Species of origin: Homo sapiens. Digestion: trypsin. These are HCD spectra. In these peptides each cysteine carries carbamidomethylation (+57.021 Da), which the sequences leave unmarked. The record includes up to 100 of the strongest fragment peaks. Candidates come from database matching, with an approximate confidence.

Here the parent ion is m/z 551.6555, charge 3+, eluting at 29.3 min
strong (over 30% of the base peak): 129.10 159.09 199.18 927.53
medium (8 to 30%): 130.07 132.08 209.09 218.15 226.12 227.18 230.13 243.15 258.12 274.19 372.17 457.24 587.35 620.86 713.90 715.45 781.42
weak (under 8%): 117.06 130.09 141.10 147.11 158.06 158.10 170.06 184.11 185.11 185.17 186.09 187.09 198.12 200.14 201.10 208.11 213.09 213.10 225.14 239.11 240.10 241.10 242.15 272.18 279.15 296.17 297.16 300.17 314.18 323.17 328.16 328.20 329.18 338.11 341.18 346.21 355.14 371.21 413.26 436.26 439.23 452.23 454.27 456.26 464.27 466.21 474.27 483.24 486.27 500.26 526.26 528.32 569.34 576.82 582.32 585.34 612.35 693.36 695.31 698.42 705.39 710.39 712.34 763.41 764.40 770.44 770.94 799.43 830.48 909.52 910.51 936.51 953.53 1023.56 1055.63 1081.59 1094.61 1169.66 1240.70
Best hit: LLWANKPDKLQQAK
Confidence in the match: high
Next best: none close
PTMs: none
Explained intensity: 71%
Taxon: Homo sapiens
Peak assignments: {"147.11": "y1 +K", "218.15": "y2 +A", "346.21": "y3 +Q", "474.27": "y4 +Q", "587.35": "y5 +L", "715.45": "y6 +K", "830.48": "y7 +D", "927.53": "y8 +P", "464.27": "y8^2+", "1055.63": "y9 +K", "528.32": "y9^2+", "1169.66": "y10 +N", "585.34": "y10^2+", "1240.70": "y11 +A", "620.86": "y11^2+", "713.90": "y12^2+ +W", "770.44": "y13^2+ +L", "227.18": "b2 +LL", "413.26": "b3 +W", "129.10": "y1-H2O", "130.09": "y1-NH3", "200.14": "y2-H2O", "328.20": "y3-H2O", "329.18": "y3-NH3", "456.26": "y4-H2O", "457.24": "y4-NH3", "698.42": "y6-NH3", "909.52": "y8-H2O", "910.51": "y8-NH3", "576.82": "y10-NH3^2+", "612.35": "y11-NH3^2+", "705.39": "y12-NH3^2+", "199.18": "a2", "186.09": "int(AN)", "230.13": "int(WA-CO)", "242.15": "int(LQ)", "243.15": "int(NK)", "258.12": "int(WA)", "272.18": "int(LW-CO)", "300.17": "int(LW)", "314.18": "int(ANK)", "328.16": "int(QQA)", "341.18": "int(KPD)", "371.21": "int(LWA)", "372.17": "int(WAN)", "454.27": "int(PDKL)", "500.26": "int(WANK)", "582.32": "int(PDKLQ)", "710.39": "int(PDKLQQ)", "159.09": "imm(W)", "770.94": "y13^2+ isotope"}